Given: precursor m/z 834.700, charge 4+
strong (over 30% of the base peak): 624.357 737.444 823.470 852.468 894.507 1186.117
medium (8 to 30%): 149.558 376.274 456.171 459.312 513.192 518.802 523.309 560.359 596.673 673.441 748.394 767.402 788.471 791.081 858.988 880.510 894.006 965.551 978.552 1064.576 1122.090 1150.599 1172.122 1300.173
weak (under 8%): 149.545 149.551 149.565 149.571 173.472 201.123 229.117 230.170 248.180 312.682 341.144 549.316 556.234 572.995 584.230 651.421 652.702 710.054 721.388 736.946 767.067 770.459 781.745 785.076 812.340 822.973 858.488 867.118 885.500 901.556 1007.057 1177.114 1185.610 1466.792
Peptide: [TMT6plex]-VK[TMT6plex]K[TMT6plex]EEGDGDAAPAGDDGAIDLTM[Oxidation]K[TMT6plex]
Confidence in the match: near certain, 99%
Mods: a TMT 6/10/11-plex tag on the N-terminus, a TMT 6/10/11-plex tag on K2, a TMT 6/10/11-plex tag on K3, oxidation on M23 and a TMT 6/10/11-plex tag on K24
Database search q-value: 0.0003
Protein: Initiation factor 2 beta-like protein (CTHT_0051270, G0SDC3)
Observed mass: 3334.771 Da
Peaks accounted for:
- int(ID-CO), 201.123
- int(ID), 229.117
- whole tag, 230.170
- y3(2+), 312.682
- int(PAGD), 341.144
- y1, 376.274
- int(PAGDD), 456.171
- y2-CH4SO, 459.312
- int(PAGDDG), 513.192
- y7(2+), 518.802
- y2, 523.309
- b9(3+), 549.316
- y3-CH4SO, 560.359
- b10(3+), 572.995
- b11(3+), 596.673
- y3, 624.357
- b5(2+), 651.421
- b13(3+), 652.702
- y4-CH4SO, 673.441
- b15(3+), 710.054
- y4, 737.444
- b16(3+), 748.394
- b17(3+), 767.402
- y5-CH4SO, 788.471
- b18(3+), 791.081
- b9(2+), 823.470
- y5, 852.468
- b10(2+), 858.988
- b20(3+), 867.118
- b11-H2O(2+), 885.500
- b11(2+), 894.507
- y6-CH4SO, 901.556
- y6, 965.551
- b13(2+), 978.552
- b14(2+), 1007.057
- b15(2+), 1064.576
- b16(2+), 1122.090
- b17(2+), 1150.599
- b18-H2O(2+), 1177.114
- b18(2+), 1186.117
- b20(2+), 1300.173

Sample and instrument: The analysed material came from Thermochaetoides thermophila. The digesting enzyme was trypsin. Spectra from Q Exactive Plus, fragmentation method HCD.